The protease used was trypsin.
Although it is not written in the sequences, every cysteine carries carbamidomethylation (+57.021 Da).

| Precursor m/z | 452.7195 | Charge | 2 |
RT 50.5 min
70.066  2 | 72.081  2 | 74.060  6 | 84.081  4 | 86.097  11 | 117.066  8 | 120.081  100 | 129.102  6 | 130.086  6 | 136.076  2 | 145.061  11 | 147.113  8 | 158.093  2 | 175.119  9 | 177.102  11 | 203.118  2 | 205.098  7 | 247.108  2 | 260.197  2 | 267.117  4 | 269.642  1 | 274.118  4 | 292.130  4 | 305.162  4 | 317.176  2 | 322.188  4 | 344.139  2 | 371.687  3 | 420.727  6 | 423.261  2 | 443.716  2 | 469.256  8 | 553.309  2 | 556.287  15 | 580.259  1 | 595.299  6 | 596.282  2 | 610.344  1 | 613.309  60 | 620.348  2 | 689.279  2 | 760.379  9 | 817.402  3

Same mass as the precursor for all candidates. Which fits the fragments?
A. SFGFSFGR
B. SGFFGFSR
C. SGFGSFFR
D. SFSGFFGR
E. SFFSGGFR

It is C, SGFGSFFR. Matched b and y ions: 4 for A, 6 for B, 9 for C, 2 for D and 3 for E.

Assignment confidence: 0.99
Ions assigned: {"imm F": 120.081, "y5": 613.309, "y4": 556.287, "GF-CO internal": 177.102, "b2": 145.061, "y6": 760.379, "y1": 175.119, "a2": 117.066, "y3": 469.256, "GF internal": 205.098, "y5-H2O": 595.299, "b3": 292.130, "b3-H2O": 274.118, "y2": 322.188, "y2-NH3": 305.162, "y7": 817.402, "y6-H2O²⁺": 371.687, "y5-NH3": 596.282, "y1-NH3": 158.093, "precursor-H2O²⁺": 443.716, "y4-H2O²⁺": 269.642}